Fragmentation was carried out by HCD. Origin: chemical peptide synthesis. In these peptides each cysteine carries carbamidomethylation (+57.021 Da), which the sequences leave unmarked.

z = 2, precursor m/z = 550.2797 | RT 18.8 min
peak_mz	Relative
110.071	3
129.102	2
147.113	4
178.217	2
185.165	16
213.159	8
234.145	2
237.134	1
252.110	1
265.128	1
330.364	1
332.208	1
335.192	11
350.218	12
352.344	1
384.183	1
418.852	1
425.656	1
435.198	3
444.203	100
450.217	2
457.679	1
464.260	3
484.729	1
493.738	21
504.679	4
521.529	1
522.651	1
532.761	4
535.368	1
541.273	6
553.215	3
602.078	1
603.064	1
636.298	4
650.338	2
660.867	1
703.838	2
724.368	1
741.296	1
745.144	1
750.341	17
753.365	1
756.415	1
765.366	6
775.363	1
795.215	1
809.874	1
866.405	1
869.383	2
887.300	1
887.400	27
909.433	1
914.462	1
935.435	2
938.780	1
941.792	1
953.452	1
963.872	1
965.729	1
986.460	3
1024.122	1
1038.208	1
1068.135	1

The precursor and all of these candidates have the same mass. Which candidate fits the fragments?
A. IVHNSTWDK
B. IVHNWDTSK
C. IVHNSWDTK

B, sequence IVHNWDTSK. The matched b and y ions number 11 for A, 16 for B and 11 for C.

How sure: almost certain
Fragment ions:
110.07,imm. H
129.10,y1-H2O
147.11,y1
185.17,a2
213.16,b2
234.15,y2
237.13,internal VH
252.11,internal HN
332.21,b3-H2O
335.19,y3
350.22,b3
435.20,y7-H2O^2
444.20,y7^2
450.22,y4
464.26,b4
484.73,y8-H2O^2
493.74,y8^2
541.27,parent-H2O^2
553.22,internal HNWD
636.30,y5
650.34,b5
750.34,y6
765.37,b6
869.38,y7-H2O
887.40,y7
935.44,b8-H2O
953.45,b8
986.46,y8